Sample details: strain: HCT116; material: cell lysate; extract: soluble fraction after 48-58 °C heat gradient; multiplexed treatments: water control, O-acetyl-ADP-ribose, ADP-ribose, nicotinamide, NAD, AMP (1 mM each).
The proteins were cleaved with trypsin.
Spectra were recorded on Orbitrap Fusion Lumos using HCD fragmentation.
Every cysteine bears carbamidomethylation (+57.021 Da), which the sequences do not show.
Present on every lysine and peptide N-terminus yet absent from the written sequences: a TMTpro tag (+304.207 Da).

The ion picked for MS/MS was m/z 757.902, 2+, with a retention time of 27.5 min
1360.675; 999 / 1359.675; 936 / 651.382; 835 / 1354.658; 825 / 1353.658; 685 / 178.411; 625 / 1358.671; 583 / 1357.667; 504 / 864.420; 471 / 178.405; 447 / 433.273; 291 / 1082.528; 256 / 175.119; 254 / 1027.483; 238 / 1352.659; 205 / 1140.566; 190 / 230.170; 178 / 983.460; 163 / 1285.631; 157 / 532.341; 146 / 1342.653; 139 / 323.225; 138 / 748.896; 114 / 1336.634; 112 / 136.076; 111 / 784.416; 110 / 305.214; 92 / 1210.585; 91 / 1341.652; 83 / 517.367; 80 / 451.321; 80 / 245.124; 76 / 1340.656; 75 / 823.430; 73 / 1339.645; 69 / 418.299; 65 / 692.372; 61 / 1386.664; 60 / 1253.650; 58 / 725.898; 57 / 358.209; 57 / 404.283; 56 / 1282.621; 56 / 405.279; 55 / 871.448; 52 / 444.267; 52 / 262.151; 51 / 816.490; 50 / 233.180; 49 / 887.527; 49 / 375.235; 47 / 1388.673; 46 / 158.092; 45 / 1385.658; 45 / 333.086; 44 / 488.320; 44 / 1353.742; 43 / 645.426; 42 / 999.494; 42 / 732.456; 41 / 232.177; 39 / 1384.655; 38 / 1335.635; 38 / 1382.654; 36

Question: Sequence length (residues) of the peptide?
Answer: It has 10 residues.

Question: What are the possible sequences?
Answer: QVCGDYLLSR (firm)

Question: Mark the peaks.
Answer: Y immonium = 136.076, y1-NH3 = 158.092, y1 = 175.119, y2-NH3 = 245.124, y2 = 262.151, cleaved tag = 305.214, internal-CGD = 333.086, y3-NH3 = 358.209, y3 = 375.235, a1 = 405.279, b1 = 433.273, y4 = 488.320, b2 = 532.341, y5 = 651.382, b3 = 692.372, precursor-H2O²⁺ = 748.896, y7 = 823.430, b5 = 864.420, y8 = 983.460, a6 = 999.494, b6 = 1027.483, y9 = 1082.528, b7 = 1140.566, b8 = 1253.650

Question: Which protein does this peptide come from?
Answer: Influenza virus NS1A-binding protein (IVNS1ABP, Q9Y6Y0), residues 119 to 128.

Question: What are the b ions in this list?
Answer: b1, b2, b3, b5, b6, b7 and b8.

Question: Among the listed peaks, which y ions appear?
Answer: y1, y2, y3, y4, y5, y7, y8 and y9.

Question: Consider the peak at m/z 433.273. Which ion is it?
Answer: m/z 433.273, ion b1, the first residue (Q), charge 1+.